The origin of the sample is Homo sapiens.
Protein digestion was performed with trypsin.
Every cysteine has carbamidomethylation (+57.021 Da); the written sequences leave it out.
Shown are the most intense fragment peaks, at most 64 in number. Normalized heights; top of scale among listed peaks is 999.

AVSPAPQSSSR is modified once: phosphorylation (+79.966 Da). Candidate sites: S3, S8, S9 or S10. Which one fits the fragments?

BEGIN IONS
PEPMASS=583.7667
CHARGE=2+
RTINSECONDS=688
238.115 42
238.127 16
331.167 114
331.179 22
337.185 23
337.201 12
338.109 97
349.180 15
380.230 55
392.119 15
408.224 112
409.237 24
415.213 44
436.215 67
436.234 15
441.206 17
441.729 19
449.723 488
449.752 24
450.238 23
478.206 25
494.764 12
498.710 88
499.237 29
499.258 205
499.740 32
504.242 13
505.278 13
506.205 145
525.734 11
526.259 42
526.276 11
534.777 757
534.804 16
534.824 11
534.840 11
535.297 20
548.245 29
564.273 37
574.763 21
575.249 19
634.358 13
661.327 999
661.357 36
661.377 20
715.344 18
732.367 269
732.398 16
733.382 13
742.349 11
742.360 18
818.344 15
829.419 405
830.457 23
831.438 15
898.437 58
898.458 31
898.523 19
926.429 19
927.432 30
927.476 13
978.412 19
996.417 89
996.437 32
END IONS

The modification lies on S3, hence AVS[Phospho]PAPQSSSR. Placement on S3 fits y6 at 661.327, y7 at 732.367 and y8 at 829.419; placement on S8 does not. Compatible with y6 at 661.327, y7 at 732.367 and y8 at 829.419: S3. Not compatible: S9. On the basis of y6 at 661.327, y7 at 732.367 and y8 at 829.419, the site that fits is S3, not S10.

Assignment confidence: 99%
Labelled peaks: 661.327 is y6, 534.777 is parent-H3PO4++, 449.723 is y9-H3PO4++, 829.419 is y8, 732.367 is y7, 499.258 is y10-H3PO4++, 506.205 is b5, 331.167 is y6++, 408.224 is b5-H3PO4, 338.109 is b3, 996.417 is y9, 498.710 is y9++, 436.215 is y4, 898.437 is y9-H3PO4, 415.213 is y8++, 564.273 is y5, 548.245 is y10++, 478.206 is a5, 337.185 is b4-H3PO4, 574.763 is parent-H2O++, 575.249 is parent-NH3++, 978.412 is y9-H2O, 715.344 is y7-NH3, 818.344 is b8, 349.180 is y3, 505.278 is b6-H3PO4